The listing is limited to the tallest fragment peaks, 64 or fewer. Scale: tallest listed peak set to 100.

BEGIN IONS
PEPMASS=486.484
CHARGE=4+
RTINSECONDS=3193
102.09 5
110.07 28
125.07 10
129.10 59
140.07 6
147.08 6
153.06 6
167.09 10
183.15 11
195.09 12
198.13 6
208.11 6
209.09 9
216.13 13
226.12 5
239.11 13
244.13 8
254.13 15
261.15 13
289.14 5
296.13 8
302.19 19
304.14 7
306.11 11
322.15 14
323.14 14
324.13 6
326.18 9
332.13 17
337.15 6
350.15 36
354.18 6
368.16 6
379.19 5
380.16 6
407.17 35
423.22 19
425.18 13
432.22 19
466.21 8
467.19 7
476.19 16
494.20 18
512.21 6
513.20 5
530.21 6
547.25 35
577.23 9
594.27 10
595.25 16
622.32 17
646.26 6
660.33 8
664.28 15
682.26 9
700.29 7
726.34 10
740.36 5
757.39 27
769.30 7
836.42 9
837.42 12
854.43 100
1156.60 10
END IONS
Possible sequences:
- ETHGSTSSSSKPPLDGNNK: 99%
Modified residues: none
Chemical formula: C78H127N25O33
Monoisotopic mass: 1941.9028 Da
Intensity explained: 65%
Cleavages seen: 11 of 18
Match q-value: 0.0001
From protein: Phototropin-2 (PHOT2, P93025)
Precursor neutral mass: 1941.907 Da
Peak assignments: y2+ 261.15, y4+ 432.22, y5+ 547.25, y6+ 660.33, y7+ 757.39, y8+ 854.43, y11+ 1156.60, y12++ 622.32, b3+ 368.16, b4+ 425.18, b5+ 512.21, b7+ 700.29, y1-H2O+ 129.10, y2-NH3+ 244.13, y5-NH3+ 530.21, y6-NH3++ 322.15, y7-NH3+ 740.36, y8-H2O+ 836.42, y8-NH3+ 837.42, b3-H2O+ 350.15, b4-H2O+ 407.17, b5-H2O+ 494.20, b6-H2O+ 595.25, b8-H2O+ 769.30, internal SK 216.13, internal TH 239.11, internal THG 296.13, internal PPLD 423.22, imm(H) 110.07

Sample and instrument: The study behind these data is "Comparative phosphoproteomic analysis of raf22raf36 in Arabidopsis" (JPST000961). The sample is from Arabidopsis thaliana. The enzyme used for digestion was trypsin. Analysis was carried out on TripleTOF 5600.